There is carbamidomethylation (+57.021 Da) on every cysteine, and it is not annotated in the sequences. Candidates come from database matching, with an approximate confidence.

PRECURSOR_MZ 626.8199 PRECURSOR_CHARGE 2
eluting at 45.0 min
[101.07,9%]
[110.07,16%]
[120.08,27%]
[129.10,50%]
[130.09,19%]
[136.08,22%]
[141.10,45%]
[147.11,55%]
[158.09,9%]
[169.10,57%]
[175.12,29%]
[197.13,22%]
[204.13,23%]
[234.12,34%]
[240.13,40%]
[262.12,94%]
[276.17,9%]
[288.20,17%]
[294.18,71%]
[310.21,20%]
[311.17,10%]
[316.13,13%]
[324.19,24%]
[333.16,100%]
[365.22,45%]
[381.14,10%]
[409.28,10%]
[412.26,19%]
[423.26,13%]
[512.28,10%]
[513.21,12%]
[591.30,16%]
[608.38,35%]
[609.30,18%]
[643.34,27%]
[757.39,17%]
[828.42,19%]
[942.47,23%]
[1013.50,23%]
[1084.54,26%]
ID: APAANANPEELR (near certain)
Modifications: none
Molecular formula: C52H85N17O19
Monoisotopic mass: 1251.6208 Da
Explained intensity: 32%
Backbone bonds with an ion: 9 of 11
From protein: ATP synthase subunit delta, mitochondrial (F58F12.1, Q09544)
Residues: 21-32
Taxon: Caenorhabditis elegans
Precursor neutral mass: 1251.625 Da
Cleavage: one end was not made by the enzyme
Order taken from the database: P8-E10
Ions assigned:
169.10: b2
141.10: a2
240.13: b3
175.12: y1
643.34: y5
1084.54: y10
942.47: y8
1013.50: y9
828.42: y7
757.39: y6
288.20: y2
591.30: y11^2+
311.17: b4
158.09: y1-NH3

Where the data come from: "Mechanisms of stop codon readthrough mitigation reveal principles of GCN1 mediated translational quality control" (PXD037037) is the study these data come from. Species listed for the study: Caenorhabditis elegans and Homo sapiens. For digestion, trypsin was used. Instrument = Q Exactive HF; fragmentation = HCD.